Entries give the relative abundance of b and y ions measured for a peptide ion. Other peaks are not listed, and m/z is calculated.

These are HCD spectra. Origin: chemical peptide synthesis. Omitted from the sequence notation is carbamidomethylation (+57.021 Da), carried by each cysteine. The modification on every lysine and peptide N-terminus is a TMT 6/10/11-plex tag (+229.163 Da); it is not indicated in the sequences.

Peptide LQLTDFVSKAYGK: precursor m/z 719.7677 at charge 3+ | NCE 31
• 343.25:31 = b(1)
• 376.28:6 = y(1)
• 433.30:17 = y(2)
• 471.31:19 = b(2)
• 512.83:13 = y(5)++
• 556.35:23 = y(6)++
• 584.40:11 = b(3)
• 596.36:21 = y(3)
• 605.88:9 = y(7)++
• 667.40:27 = y(4)
• 679.42:100 = y(8)++
• 685.44:7 = b(4)
• 736.93:16 = y(9)++
• 745.95:34 = b(9)++
• 781.47:36 = b(10)++
• 787.45:26 = y(10)++
• 800.47:59 = b(5)
• 844.00:27 = y(11)++
• 863.00:23 = b(11)++
• 891.51:6 = b(12)++
• 908.02:47 = y(12)++
• 947.54:10 = b(6)
• 1024.66:3 = y(5)
• 1046.61:10 = b(7)
• 1111.69:9 = y(6)
• 1133.64:3 = b(8)

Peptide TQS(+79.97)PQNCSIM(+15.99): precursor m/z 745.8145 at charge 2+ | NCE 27
• 166.05:100 = y(1)
• 279.14:47 = y(2)
• 331.22:3 = b(1)
• 366.17:17 = y(3)
• 459.28:9 = b(2)
• 526.20:18 = y(4)
• 626.27:4 = b(3)
• 640.24:9 = y(5)
• 851.39:23 = b(5)
• 865.35:4 = y(7)
• 965.43:22 = b(6)
• 1125.46:9 = b(7)
• 1212.49:6 = b(8)
• 1325.58:6 = b(9)

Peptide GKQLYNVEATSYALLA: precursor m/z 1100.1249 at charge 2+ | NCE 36
• 203.14:4 = y(2)
• 644.45:3 = b(2)
• 695.91:100 = b(8)++
• 731.43:76 = b(9)++
• 772.51:6 = b(3)
• 781.95:61 = b(10)++
• 825.47:45 = b(11)++
• 885.59:7 = b(4)
• 907.00:15 = b(12)++
• 942.52:28 = b(13)++
• 999.06:3 = b(14)++
• 1048.66:7 = b(5)
• 1055.60:1 = b(15)++
• 1162.70:9 = b(6)
• 1261.77:6 = b(7)
• 1390.81:8 = b(8)
• 1461.85:4 = b(9)
• 1562.89:1 = b(10)

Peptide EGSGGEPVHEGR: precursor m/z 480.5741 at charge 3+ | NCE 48
• 175.12:49 = y(1)
• 181.10:6 = y(3)++
• 232.14:96 = y(2)
• 249.62:51 = y(4)++
• 299.16:3 = y(5)++
• 347.69:1 = y(6)++
• 359.21:44 = b(1)
• 361.18:72 = y(3)
• 416.23:33 = b(2)
• 498.24:83 = y(4)
• 503.27:47 = b(3)
• 560.29:78 = b(4)
• 597.31:31 = y(5)
• 617.31:100 = b(5)
• 694.36:22 = y(6)
• 746.35:48 = b(6)
• 843.40:4 = b(7)

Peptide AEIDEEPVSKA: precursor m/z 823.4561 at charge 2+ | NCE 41
• 301.21:33 = b(1)
• 430.25:83 = b(2)
• 447.31:18 = y(2)
• 534.34:48 = y(3)
• 543.33:23 = b(3)
• 633.41:7 = y(4)
• 658.36:100 = b(4)
• 730.47:81 = y(5)
• 778.93:4 = b(10)++
• 787.40:54 = b(5)
• 859.51:12 = y(6)
• 916.45:67 = b(6)
• 988.55:16 = y(7)
• 1013.50:17 = b(7)
• 1103.58:11 = y(8)
• 1112.57:11 = b(8)
• 1199.60:4 = b(9)
• 1216.66:8 = y(9)
• 1345.70:5 = y(10)

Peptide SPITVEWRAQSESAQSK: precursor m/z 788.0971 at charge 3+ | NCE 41
• 317.20:100 = b(1)
• 376.28:45 = y(1)
• 463.31:40 = y(2)
• 527.34:24 = b(3)
• 591.37:20 = y(3)
• 599.84:5 = b(8)++
• 628.39:38 = b(4)
• 662.40:13 = y(4)
• 727.46:23 = b(5)
• 749.44:18 = y(5)
• 753.90:28 = y(11)++
• 807.43:4 = b(12)++
• 856.50:32 = b(6)
• 867.95:4 = y(13)++
• 878.48:5 = y(6)
• 918.48:5 = y(14)++
• 950.49:3 = b(15)++
• 965.51:11 = y(7)
• 975.02:3 = y(15)++
• 1023.54:14 = y(16)++
• 1093.57:4 = y(8)
• 1164.61:6 = y(9)

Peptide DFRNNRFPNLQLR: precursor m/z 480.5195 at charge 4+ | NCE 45
• 175.12:50 = y(1)
• 288.20:17 = y(2)
• 324.69:8 = b(3)++
• 344.86:4 = b(6)+++
• 345.20:100 = b(1)
• 370.72:1 = y(6)++
• 381.71:6 = b(4)++
• 416.26:16 = y(3)
• 438.73:9 = b(5)++
• 444.26:2 = y(7)++
• 464.24:8 = b(9)+++
• 492.27:7 = b(2)
• 522.31:2 = y(8)++
• 525.63:9 = y(12)+++
• 529.35:13 = y(4)
• 579.33:2 = y(9)++
• 636.35:5 = y(10)++
• 643.39:11 = y(5)
• 695.86:2 = b(9)++
• 740.44:15 = y(6)
• 876.45:2 = b(5)
• 887.51:3 = y(7)

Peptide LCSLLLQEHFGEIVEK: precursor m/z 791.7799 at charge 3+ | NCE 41
• 343.25:14 = b(1)
• 376.28:42 = y(1)
• 503.28:11 = b(2)
• 505.32:39 = y(2)
• 590.32:34 = b(3)
• 594.33:4 = y(8)++
• 604.39:37 = y(3)
• 662.37:12 = b(9)++
• 703.40:78 = b(4)
• 717.47:18 = y(4)
• 735.90:4 = b(10)++
• 764.41:5 = b(11)++
• 816.49:100 = b(5)
• 828.93:6 = b(12)++
• 846.51:6 = y(5)
• 903.53:40 = y(6)
• 929.57:45 = b(6)
• 1050.60:22 = y(7)
• 1057.63:25 = b(7)
• 1186.67:28 = b(8)
• 1187.66:18 = y(8)
• 1316.70:2 = y(9)

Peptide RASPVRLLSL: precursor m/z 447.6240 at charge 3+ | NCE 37
• 132.10:100 = y(1)
• 193.64:64 = b(1)++
• 219.13:92 = y(2)
• 229.16:16 = b(2)++
• 272.67:44 = b(3)++
• 321.20:4 = b(4)++
• 370.73:44 = b(5)++
• 399.27:4 = y(7)++
• 448.79:24 = b(6)++
• 505.33:12 = b(7)++
• 544.34:8 = b(3)
• 561.87:8 = b(8)++
• 601.40:16 = y(5)
• 605.39:12 = b(9)++
• 700.47:12 = y(6)
• 740.46:8 = b(5)
• 797.52:48 = y(7)
• 884.56:16 = y(8)
• 955.59:12 = y(9)

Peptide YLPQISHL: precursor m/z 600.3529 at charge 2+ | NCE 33
• 269.16:100 = y(2)
• 356.19:47 = y(3)
• 393.23:23 = b(1)
• 469.28:7 = y(4)
• 506.32:82 = b(2)
• 534.81:22 = b(7)++
• 603.37:3 = b(3)
• 694.39:9 = y(6)
• 731.43:58 = b(4)
• 807.47:2 = y(7)
• 844.51:34 = b(5)
• 931.55:50 = b(6)

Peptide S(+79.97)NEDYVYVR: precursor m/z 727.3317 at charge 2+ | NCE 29
• 175.12:55 = y(1)
• 274.19:9 = y(2)
• 397.17:24 = b(1)
• 437.25:21 = y(3)
• 511.21:4 = b(2)
• 536.32:10 = y(4)
• 640.25:11 = b(3)
• 699.38:100 = y(5)
• 755.28:45 = b(4)
• 814.41:16 = y(6)
• 918.34:15 = b(5)
• 943.45:6 = y(7)
• 1017.41:23 = b(6)
• 1057.49:22 = y(8)
• 1279.54:8 = b(8)